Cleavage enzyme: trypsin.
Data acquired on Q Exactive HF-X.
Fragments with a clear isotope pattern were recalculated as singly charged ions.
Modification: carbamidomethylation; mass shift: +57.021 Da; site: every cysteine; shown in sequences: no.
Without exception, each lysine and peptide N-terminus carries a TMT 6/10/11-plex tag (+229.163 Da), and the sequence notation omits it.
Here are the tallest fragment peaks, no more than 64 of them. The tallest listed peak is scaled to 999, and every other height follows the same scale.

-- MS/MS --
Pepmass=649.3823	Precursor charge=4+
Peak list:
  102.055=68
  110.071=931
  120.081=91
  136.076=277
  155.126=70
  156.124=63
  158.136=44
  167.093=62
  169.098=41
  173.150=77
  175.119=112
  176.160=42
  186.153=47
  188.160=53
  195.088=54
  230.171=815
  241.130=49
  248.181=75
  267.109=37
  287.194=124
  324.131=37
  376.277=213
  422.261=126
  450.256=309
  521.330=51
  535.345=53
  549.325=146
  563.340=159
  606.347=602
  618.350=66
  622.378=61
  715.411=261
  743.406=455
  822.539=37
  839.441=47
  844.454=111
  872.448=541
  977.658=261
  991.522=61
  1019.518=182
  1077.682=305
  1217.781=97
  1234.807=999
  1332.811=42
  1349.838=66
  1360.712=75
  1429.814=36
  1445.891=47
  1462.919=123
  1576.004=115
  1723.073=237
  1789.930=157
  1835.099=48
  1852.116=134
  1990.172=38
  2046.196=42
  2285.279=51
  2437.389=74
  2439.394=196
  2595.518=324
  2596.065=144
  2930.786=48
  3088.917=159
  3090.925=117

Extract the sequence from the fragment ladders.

At charge 4+, a precursor m/z of 649.3823 gives a neutral mass of 2593.500 Da.

With water plus a proton (19.018) as the starting point, the y ladder from the C-terminus reads:
y1 376.277: +357.259 = K(+229.16)
y 977.658: +601.381 = residues not identified by this step
y 1234.807: +257.149 = perhaps R + T (order unknown)
y 1349.838: +115.031 = D
y 1462.919: +113.081 = L/I
y 1576.004: +113.085 = L/I
y 1723.073: +147.069 = F
y 1852.116: +129.043 = E
y 2046.196: +194.080 = perhaps G + H (order unknown)
Whole peptide (MH+) minus the last y ion: 548.31 = perhaps R + Y, after taking off the terminal +229.16 (order unknown)

b ions read from the N-terminal end; the starting point is a proton (1.007):
b1 287.194: +286.187 = G with the terminal +229.16
b2 450.256: +163.062 = Y
b3 549.325: +99.069 = V
b4 606.347: +57.022 = G
b5 743.406: +137.059 = H
b6 872.448: +129.042 = E
b7 1019.518: +147.070 = F
b 1360.712: +341.194 = residues not identified by this step

The steps fix GYVGHEFLLD<gap 257.149><gap 601.381>K, where a mass stands for residues that they leave open. L = Leu or Ile.

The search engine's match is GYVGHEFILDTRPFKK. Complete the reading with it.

257.149 Da is TR, whose residues add up to 257.149.
601.381 Da is PFK(tmt), whose residues add up to 601.379.
Calculated mass 2593.499 Da; observed 2593.500 Da.

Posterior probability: 99%
Peak annotations:
102.055	immonium E
110.071	immonium H
120.081	immonium F
136.076	immonium Y
167.093	GH-CO internal
195.088	GH internal
230.171	tag ion
267.109	HE internal
287.194	b1
324.131	GHE internal
376.277	y1
422.261	a2
450.256	b2
521.330	a3
549.325	b3
606.347	b4
715.411	a5
743.406	b5
844.454	a6
872.448	b6
977.658	y4
991.522	a7
1019.518	b7
1217.781	y6-NH3
1234.807	y6
1332.811	y7-NH3
1349.838	y7
1360.712	b10
1445.891	y8-NH3
1462.919	y8
1576.004	y9
1723.073	y10
1835.099	y11-NH3
1852.116	y11
2046.196	y13